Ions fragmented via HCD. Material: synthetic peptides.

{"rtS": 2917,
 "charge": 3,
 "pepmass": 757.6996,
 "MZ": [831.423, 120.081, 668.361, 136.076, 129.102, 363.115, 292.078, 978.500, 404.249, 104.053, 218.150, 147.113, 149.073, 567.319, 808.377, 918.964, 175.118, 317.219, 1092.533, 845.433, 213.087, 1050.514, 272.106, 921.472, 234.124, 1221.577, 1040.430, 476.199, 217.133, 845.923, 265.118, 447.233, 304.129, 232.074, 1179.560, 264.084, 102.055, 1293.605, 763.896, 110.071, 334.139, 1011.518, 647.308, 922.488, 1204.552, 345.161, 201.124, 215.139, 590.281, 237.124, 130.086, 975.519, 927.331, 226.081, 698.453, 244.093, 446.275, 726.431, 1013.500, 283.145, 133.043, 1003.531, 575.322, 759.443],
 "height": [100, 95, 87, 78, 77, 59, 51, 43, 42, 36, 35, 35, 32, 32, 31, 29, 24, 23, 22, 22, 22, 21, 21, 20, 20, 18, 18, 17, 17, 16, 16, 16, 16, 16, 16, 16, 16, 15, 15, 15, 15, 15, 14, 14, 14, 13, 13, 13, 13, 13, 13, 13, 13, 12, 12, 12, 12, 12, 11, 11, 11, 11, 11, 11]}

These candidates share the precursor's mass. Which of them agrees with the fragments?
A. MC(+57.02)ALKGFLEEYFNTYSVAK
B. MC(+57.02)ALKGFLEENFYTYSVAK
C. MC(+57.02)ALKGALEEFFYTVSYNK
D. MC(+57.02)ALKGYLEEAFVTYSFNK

Choose B, MC(+57.02)ALKGFLEENFYTYSVAK.

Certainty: 0.99
Matched peaks: 102.055 -> imm. E, 104.053 -> imm. M, 120.081 -> imm. F, 129.102 -> y1-H2O, 130.086 -> y1-NH3, 133.043 -> imm. C(cam), 136.076 -> imm. Y, 147.113 -> y1, 201.124 -> y2-NH3, 218.150 -> y2, 226.081 -> internal-EN-H2O, 232.074 -> internal-C(+57.02)A, 237.124 -> internal-YT-CO, 244.093 -> internal-EN, 264.084 -> a2, 265.118 -> internal-YT, 292.078 -> b2, 317.219 -> y3, 345.161 -> internal-C(+57.02)AL, 363.115 -> b3, 404.249 -> y4, 446.275 -> internal-LKGF, 476.199 -> b4, 567.319 -> y5, 590.281 -> b10++, 647.308 -> b11++, 668.361 -> y6, 808.377 -> b7, 831.423 -> y7, 921.472 -> b8, 978.500 -> y8, 1050.514 -> b9, 1092.533 -> y9, 1179.560 -> b10, 1204.552 -> y10-NH3, 1221.577 -> y10, 1293.605 -> b11